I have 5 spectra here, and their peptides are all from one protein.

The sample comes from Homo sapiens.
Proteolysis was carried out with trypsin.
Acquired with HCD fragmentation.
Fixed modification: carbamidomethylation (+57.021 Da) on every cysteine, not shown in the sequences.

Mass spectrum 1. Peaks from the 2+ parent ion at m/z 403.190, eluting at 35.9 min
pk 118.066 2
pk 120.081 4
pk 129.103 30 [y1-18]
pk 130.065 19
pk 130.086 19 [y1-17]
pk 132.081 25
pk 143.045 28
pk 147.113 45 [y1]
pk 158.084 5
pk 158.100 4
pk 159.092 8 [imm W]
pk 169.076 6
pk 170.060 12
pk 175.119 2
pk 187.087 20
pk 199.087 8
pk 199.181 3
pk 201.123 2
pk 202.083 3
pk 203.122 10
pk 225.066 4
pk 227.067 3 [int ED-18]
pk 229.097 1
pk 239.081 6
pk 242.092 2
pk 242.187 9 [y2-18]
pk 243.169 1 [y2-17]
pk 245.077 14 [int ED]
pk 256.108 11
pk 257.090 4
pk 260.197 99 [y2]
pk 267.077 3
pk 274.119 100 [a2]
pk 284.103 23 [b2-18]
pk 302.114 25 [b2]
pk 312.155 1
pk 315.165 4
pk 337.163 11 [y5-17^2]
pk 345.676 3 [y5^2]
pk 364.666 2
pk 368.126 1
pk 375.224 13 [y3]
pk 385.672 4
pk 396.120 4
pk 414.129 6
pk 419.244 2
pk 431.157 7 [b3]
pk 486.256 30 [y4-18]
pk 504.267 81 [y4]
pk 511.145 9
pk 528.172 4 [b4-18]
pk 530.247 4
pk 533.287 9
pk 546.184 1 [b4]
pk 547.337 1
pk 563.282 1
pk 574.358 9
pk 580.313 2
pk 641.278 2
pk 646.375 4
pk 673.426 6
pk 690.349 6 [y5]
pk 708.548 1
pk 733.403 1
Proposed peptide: DWEDIK 98%

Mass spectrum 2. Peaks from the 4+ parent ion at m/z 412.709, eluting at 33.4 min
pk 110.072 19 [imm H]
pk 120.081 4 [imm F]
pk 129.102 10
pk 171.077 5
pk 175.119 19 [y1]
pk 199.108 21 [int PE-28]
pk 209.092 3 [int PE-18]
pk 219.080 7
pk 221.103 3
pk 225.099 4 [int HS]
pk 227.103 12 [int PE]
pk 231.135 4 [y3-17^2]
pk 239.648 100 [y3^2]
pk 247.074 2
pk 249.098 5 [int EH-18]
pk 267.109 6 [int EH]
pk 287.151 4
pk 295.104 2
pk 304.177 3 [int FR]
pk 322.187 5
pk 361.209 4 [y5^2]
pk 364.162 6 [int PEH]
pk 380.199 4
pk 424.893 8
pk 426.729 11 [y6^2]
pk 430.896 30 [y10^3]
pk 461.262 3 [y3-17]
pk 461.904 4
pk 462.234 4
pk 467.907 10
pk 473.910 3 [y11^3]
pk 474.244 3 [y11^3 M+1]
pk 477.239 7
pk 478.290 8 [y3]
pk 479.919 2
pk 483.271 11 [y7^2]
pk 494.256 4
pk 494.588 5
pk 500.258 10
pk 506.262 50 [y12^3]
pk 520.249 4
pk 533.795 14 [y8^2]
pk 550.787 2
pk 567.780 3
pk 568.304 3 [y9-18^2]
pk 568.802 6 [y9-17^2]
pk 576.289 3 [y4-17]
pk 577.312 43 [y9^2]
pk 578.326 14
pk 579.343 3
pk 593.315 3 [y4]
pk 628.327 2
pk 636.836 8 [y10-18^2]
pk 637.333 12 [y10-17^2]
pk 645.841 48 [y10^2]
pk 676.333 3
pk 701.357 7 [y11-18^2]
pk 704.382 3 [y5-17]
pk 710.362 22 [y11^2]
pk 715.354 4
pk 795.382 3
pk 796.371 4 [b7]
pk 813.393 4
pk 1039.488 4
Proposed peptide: MPEHSTLMKDFRR 99%

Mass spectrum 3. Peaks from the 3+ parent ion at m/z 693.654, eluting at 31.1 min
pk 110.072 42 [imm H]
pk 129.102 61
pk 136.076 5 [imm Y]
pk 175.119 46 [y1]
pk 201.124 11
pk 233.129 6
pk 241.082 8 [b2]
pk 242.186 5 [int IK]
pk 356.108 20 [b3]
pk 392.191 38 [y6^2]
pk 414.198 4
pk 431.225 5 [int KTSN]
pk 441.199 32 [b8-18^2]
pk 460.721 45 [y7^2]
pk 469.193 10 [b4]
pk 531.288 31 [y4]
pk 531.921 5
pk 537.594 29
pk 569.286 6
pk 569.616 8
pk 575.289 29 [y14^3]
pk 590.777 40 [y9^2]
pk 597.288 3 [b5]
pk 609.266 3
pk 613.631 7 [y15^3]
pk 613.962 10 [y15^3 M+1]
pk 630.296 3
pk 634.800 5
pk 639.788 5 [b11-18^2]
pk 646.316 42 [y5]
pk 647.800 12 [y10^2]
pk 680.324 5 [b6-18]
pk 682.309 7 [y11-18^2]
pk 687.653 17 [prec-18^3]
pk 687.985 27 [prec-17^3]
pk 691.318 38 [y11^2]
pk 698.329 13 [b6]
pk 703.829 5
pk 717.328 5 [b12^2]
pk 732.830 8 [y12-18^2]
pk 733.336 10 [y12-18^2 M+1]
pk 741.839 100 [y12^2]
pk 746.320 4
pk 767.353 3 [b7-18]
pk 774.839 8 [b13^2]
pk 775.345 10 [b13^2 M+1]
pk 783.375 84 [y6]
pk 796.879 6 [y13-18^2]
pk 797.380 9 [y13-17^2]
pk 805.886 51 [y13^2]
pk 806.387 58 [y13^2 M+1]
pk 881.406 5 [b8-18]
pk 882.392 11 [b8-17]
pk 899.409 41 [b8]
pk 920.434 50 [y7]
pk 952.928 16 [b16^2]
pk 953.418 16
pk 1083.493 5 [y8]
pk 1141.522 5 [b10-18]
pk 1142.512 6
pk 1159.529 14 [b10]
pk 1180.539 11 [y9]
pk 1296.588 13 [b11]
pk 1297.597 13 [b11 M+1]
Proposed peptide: [Gln->pyro-Glu]-QEDIKTSNPYHHDQLDR 99%

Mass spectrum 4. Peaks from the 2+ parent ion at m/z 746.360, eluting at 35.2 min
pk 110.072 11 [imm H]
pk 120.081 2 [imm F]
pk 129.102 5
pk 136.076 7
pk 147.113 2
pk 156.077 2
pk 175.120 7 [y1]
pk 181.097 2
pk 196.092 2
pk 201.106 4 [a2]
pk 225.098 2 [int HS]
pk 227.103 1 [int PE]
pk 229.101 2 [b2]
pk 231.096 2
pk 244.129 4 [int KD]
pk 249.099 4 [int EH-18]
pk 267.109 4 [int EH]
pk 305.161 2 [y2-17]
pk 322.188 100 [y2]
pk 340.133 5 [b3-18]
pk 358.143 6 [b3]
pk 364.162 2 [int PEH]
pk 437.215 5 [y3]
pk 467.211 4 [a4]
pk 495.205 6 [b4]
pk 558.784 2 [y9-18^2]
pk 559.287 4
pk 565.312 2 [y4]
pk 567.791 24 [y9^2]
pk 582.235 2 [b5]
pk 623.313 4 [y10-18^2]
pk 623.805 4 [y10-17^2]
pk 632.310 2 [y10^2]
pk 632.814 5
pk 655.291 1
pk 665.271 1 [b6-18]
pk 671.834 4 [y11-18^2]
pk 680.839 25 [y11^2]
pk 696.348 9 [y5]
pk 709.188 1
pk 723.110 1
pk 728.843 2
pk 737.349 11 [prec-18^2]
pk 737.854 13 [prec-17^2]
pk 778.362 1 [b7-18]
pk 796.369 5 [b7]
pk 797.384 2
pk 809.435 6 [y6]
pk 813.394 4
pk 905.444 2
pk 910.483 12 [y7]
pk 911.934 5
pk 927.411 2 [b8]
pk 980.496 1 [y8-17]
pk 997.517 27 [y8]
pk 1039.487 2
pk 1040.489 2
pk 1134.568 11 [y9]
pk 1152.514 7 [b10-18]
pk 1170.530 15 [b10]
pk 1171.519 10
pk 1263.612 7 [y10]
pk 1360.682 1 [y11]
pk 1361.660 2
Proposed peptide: MPEHSTLMKDFR 99%

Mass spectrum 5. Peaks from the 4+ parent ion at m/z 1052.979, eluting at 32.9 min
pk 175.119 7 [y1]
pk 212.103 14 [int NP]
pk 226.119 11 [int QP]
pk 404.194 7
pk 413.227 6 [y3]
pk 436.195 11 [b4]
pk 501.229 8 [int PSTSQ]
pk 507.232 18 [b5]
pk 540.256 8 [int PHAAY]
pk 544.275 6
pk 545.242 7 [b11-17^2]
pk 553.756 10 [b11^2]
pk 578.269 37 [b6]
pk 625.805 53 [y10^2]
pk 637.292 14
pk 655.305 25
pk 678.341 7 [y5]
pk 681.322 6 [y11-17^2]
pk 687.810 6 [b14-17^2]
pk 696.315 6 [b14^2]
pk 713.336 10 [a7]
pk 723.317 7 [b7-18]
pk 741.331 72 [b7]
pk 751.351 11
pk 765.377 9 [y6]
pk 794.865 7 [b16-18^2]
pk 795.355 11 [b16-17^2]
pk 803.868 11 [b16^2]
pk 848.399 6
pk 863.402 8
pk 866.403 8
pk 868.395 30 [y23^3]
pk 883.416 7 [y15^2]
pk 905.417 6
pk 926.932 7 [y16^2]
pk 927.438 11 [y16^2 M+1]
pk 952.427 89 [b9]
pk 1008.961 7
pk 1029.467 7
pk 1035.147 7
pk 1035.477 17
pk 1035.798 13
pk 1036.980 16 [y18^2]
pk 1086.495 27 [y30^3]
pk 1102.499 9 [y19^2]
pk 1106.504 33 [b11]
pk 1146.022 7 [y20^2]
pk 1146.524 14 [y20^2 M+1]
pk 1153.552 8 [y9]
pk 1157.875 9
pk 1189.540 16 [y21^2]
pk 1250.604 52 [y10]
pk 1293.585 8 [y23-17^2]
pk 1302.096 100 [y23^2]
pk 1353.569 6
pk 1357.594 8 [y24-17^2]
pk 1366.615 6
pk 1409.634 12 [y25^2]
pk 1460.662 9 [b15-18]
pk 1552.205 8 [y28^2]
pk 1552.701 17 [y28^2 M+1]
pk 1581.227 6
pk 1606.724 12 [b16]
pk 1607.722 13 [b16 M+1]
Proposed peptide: SNPHAAYPNPGPSTSQPQSSMGYSATSQQPPQYSHQTHR 99%

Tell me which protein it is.
Cyclin-dependent kinase 8 (CDK8, P49336).

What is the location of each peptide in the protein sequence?
QEDIKTSNPYHHDQLDR (238-254), DWEDIK (266-271), MPEHSTLMKDFR (273-284), MPEHSTLMKDFRR (273-285), SNPHAAYPNPGPSTSQPQSSMGYSATSQQPPQYSHQTHR (425-463).

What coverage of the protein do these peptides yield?
The protein has 464 residues and they cover 75 of them (16%).